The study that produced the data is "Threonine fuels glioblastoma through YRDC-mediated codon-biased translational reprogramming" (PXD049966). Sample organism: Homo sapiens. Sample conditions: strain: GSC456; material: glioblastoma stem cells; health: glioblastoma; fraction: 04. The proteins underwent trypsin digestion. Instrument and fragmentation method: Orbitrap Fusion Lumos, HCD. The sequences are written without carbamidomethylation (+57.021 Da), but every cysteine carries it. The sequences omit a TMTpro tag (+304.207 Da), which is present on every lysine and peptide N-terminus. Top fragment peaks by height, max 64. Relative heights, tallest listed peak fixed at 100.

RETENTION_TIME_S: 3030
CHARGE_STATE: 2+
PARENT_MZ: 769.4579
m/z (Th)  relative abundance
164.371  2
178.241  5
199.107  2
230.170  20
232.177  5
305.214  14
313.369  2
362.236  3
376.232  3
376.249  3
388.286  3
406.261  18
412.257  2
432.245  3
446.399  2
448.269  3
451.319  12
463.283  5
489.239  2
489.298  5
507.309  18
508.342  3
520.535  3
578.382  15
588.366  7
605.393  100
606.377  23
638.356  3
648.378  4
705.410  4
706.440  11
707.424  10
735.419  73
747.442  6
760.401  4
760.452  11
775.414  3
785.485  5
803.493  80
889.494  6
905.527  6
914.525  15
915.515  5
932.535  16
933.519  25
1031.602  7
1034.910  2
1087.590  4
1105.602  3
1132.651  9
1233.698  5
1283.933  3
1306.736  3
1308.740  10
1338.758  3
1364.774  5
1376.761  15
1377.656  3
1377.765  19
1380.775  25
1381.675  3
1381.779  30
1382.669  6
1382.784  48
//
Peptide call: TTVEPTPGK [99%]
Formula: C56[13C]14H118N12[15N]4O21
Error: +0.3 ppm
Cleavages seen: 8 of 8
Protein match: Echinoderm microtubule-associated protein-like 4 (EML4, Q9HC35)
Protein positions: 485-493
Measured neutral mass: 1536.901 Da
Assigned peaks:
ion	m/z
y1	451.319
y2	508.342
y3	605.393
y4	706.440
y5	803.493
y6	932.535
y7	1031.602
y8	1132.651
b1	406.261
b2	507.309
b3	606.377
b4	735.419
b6	933.519
b8	1087.590
y5-H2O	785.485
y6-H2O	914.525
b2-H2O	489.298
b3-H2O	588.366
b6-H2O	915.515
a3	578.382
a4	707.424
a6	905.527
parent-H2O++	760.452
internal PT	199.107
cleaved tag	305.214